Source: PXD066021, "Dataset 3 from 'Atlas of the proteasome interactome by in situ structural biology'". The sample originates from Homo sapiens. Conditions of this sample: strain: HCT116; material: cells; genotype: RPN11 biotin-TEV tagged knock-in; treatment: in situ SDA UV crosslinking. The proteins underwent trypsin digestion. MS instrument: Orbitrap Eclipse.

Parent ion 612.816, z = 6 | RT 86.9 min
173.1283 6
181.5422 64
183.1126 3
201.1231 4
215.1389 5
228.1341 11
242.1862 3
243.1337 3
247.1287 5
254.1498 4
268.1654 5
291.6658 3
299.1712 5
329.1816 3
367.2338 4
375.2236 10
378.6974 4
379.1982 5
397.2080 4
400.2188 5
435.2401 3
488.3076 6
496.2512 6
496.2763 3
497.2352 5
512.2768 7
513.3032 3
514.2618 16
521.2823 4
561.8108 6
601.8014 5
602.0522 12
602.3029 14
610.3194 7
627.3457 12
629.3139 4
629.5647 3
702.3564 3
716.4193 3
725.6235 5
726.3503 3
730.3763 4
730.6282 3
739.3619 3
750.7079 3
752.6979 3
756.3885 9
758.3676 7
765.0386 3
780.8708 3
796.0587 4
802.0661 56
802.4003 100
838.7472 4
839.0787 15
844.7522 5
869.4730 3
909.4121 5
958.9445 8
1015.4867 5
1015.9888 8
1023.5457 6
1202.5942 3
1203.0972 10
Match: LNATNIELATVQPGQNFHMFTKEELEEVIKDI
How sure: good
Modifications: none | Elemental formula: C163H259N41O53S | Calculated mass: 3670.8553 Da | Matched intensity: 51% | Taxon: Homo sapiens | Neutral mass: 3670.852 Da | Order not shown by the fragments: L1-N2, A9-V11, P13-G14, Q15-E26, E27-V28, D31-I32
Peak labels: y2 +DI (247.1287), y3 +K (375.2236), y4 +I (488.3076), y6 +EV (716.4193), y18+++ (750.7079), y20++ +PG (1202.5942), y20+++ (802.0661), y21+++ +Q (844.7522), b2 +LN (228.1341), b3 +A (299.1712), b4 +T (400.2188), b5 +N (514.2618), b6 +I (627.3457), b7 +E (756.3885), b8 +L (869.4730), b5-H2O (496.2512), b5-NH3 (497.2352), b6-NH3 (610.3194), b7-NH3 (739.3619), b10-H2O (1023.5457), int. TNI (329.1816), y20+++ M+1 (802.4003)